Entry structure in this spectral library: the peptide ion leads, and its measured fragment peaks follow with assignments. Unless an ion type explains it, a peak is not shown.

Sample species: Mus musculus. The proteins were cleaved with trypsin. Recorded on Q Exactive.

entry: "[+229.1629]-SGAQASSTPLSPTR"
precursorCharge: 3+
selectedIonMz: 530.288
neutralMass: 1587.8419
ions:
- [101.072, 9, "immonium Q"]
- [158.092, 7, "y1-17"]
- [175.119, 50, "y1"]
- [230.171, 36, "intact tag"]
- [287.136, 5, "int QAS"]
- [335.698, 19, "y6^2+"]
- [373.221, 12, "y3"]
- [377.217, 7, "y7-18^2+"]
- [395.230, 100, "int PLSP"]
- [417.263, 5, "a3"]
- [445.263, 31, "b3"]
- [460.252, 29, "y4"]
- [573.322, 72, "b4"]
- [644.357, 30, "b5"]
- [670.390, 93, "y6"]
- [731.386, 10, "b6"]
- [771.441, 9, "y7"]
- [818.422, 7, "b7"]
- [858.470, 12, "y8"]
- [945.503, 6, "y9"]
Match probability: 0.99

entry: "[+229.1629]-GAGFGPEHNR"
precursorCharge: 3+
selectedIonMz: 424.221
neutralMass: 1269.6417
ions:
- [110.072, 19, "immonium H"]
- [112.087, 4, "immonium R-17"]
- [120.081, 85, "immonium F"]
- [155.082, 7, "int GP"]
- [175.119, 16, "y1"]
- [199.107, 6, "int PE-28"]
- [213.614, 15, "y3^2+"]
- [227.102, 7, "int PE"]
- [230.170, 10, "intact tag"]
- [249.099, 4, "int EH-18"]
- [252.109, 3, "int HN"]
- [267.109, 3, "int EH"]
- [269.131, 8, "y4-18^2+"]
- [272.135, 6, "y2-17"]
- [287.192, 5, "b1"]
- [289.162, 17, "y2"]
- [318.153, 2, "y5-17^2+"]
- [326.662, 31, "y5^2+"]
- [330.234, 6, "a2"]
- [346.661, 3, "y6-17^2+"]
- [355.172, 25, "y6^2+"]
- [358.229, 13, "b2"]
- [387.256, 7, "a3"]
- [409.195, 5, "y3-17"]
- [415.251, 100, "b3"]
- [418.216, 3, "precursor-18^3+"]
- [426.221, 46, "y3"]
- [491.751, 2, "b8^2+"]
- [534.324, 32, "a4"]
- [537.253, 15, "y4-18"]
- [555.264, 35, "y4"]
- [562.319, 31, "b4"]
- [591.346, 5, "a5"]
- [619.341, 56, "b5"]
- [635.287, 2, "y5-17"]
- [652.317, 25, "y5"]
- [709.338, 18, "y6"]
- [817.446, 3, "a7"]
- [845.436, 5, "b7"]
Match probability: 0.99

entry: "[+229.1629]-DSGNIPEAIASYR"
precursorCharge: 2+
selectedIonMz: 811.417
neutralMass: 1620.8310
ions:
- [112.087, 6, "immonium R-17"]
- [136.076, 10, "immonium Y"]
- [158.092, 7, "y1-17"]
- [175.119, 42, "y1"]
- [227.102, 10, "int PE"]
- [230.171, 44, "intact tag"]
- [298.140, 23, "int PEA"]
- [321.155, 14, "y2-17"]
- [338.181, 7, "y2"]
- [345.197, 62, "b1"]
- [404.235, 6, "a2"]
- [408.187, 9, "y3-17"]
- [411.227, 7, "int IPEA"]
- [425.212, 8, "y3"]
- [432.229, 16, "b2"]
- [479.222, 10, "y4-17"]
- [489.249, 9, "b3"]
- [496.252, 11, "y4"]
- [575.297, 10, "a4"]
- [603.294, 73, "b4"]
- [609.334, 5, "y5"]
- [680.370, 38, "y6"]
- [688.383, 43, "a5"]
- [716.377, 100, "b5"]
- [802.419, 37, "precursor-18^2+"]
- [802.912, 65, "precursor-17^2+"]
- [809.420, 7, "y7"]
- [889.442, 6, "y8-17"]
- [906.467, 90, "y8"]
- [942.478, 22, "b7"]
- [1013.504, 20, "b8"]
- [1019.553, 6, "y9"]
- [1126.581, 17, "b9"]
- [1190.608, 11, "y11"]
- [1197.630, 9, "b10"]
- [1266.641, 7, "b11-18"]
- [1277.647, 44, "y12"]
- [1447.711, 12, "b12"]
Match probability: 0.99

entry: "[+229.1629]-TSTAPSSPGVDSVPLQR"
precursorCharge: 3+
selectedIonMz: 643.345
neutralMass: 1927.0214
ions:
- [185.092, 5, "int PS"]
- [230.170, 16, "intact tag"]
- [242.114, 5, "int SPG"]
- [254.114, 7, "int PSS-18"]
- [254.150, 12, "int PGV"]
- [257.160, 5, "y4^2+"]
- [272.122, 3, "int PSS"]
- [286.151, 4, "y2-17"]
- [303.177, 5, "y2"]
- [331.219, 6, "b1"]
- [339.203, 4, "int PLQ"]
- [341.180, 2, "int SPGV"]
- [369.177, 29, "int PSSP"]
- [418.250, 6, "b2"]
- [456.210, 5, "int PGVDS"]
- [491.307, 4, "a3"]
- [496.289, 12, "y4-17"]
- [501.288, 4, "b3-18"]
- [513.315, 92, "y4"]
- [519.299, 23, "b3"]
- [525.290, 4, "y10-18^2+"]
- [534.296, 30, "y10^2+"]
- [555.275, 2, "int PGVDSV"]
- [562.341, 11, "a4"]
- [569.305, 2, "y11-17^2+"]
- [590.335, 100, "b4"]
- [612.385, 12, "y5"]
- [687.390, 4, "b5"]
- [699.417, 43, "y6"]
- [746.428, 6, "a6"]
- [756.411, 15, "b6-18"]
- [774.421, 25, "b6"]
- [796.434, 3, "y7-18"]
- [797.431, 3, "y7-18 M+1"]
- [814.443, 59, "y7"]
- [833.458, 17, "a7"]
- [843.443, 21, "b7-18"]
- [861.453, 49, "b7"]
- [913.511, 12, "y8"]
- [970.532, 27, "y9"]
- [1015.528, 11, "b9"]
- [1067.585, 27, "y10"]
- [1154.626, 2, "y11"]
- [1298.654, 2, "b12-18"]
Match probability: 0.99